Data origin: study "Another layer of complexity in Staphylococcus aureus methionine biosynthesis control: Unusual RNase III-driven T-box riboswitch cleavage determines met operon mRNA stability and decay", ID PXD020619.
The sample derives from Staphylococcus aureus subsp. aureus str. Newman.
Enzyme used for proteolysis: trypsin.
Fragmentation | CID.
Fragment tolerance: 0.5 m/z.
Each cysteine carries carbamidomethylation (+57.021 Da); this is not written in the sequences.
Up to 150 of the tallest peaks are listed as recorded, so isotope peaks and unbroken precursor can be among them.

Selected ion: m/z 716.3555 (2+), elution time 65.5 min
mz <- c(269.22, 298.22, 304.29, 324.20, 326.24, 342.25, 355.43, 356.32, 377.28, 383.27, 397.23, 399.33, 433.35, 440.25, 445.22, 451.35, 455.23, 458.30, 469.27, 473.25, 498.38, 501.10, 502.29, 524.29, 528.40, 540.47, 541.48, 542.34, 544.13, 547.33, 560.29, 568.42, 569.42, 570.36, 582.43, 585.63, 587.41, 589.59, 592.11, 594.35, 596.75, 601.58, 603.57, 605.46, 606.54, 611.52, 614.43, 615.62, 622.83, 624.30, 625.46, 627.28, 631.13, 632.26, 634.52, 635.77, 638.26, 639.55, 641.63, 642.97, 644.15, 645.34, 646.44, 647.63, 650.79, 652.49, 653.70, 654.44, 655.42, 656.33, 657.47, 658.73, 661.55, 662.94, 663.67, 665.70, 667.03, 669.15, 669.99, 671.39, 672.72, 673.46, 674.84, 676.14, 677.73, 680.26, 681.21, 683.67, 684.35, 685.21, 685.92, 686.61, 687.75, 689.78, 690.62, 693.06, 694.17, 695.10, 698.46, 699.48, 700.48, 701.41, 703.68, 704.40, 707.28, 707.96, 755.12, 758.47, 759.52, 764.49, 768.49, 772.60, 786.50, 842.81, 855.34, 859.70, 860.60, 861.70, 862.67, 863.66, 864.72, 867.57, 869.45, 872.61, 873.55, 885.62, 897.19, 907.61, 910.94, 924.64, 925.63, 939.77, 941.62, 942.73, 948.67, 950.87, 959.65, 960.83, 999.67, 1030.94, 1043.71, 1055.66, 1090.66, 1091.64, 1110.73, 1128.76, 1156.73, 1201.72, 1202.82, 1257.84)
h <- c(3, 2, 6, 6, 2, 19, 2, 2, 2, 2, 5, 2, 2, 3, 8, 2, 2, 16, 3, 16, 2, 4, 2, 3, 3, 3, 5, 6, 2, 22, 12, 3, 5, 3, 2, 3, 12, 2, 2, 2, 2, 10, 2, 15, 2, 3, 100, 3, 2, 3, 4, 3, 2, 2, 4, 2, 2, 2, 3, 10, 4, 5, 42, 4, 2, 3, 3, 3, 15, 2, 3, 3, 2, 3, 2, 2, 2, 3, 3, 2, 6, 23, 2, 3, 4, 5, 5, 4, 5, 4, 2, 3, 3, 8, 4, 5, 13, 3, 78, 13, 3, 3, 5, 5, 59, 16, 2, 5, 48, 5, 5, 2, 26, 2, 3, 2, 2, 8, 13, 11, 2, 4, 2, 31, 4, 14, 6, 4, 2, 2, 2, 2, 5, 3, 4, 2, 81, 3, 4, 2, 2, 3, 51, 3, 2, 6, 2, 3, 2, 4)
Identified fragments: 304.29 (y2), 324.20 (b3-H2O), 342.25 (b3), 433.35 (y3), 455.23 (b4-H2O), 473.25 (b4), 542.34 (b5-H2O), 547.33 (y4), 560.29 (b5), 605.46 (y10-H2O++), 614.43 (y10++), 642.97 (y11++), 646.44 (y5), 647.63 (y5 isotope), 655.42 (b6-H2O), 656.33 (b6-H2O isotope), 673.46 (b6), 707.28 (precursor-H2O++), 759.52 (y6), 768.49 (b7-H2O), 786.50 (b7), 867.57 (b8-H2O), 872.61 (y7), 873.55 (y7 isotope), 885.62 (b8), 941.62 (y8-H2O), 942.73 (y8-H2O isotope), 959.65 (y8), 960.83 (y8 isotope), 999.67 (b9), 1090.66 (y9), 1091.64 (y9 isotope), 1110.73 (b10-H2O)
Candidates:
1. FGHMSLIVNEER, probability 99%
Modified residues: none; Elemental formula: C62H98N18O19S; Error: -0.8 ppm; Source protein: Glutamate--tRNA ligase (gltX, A6QEI0)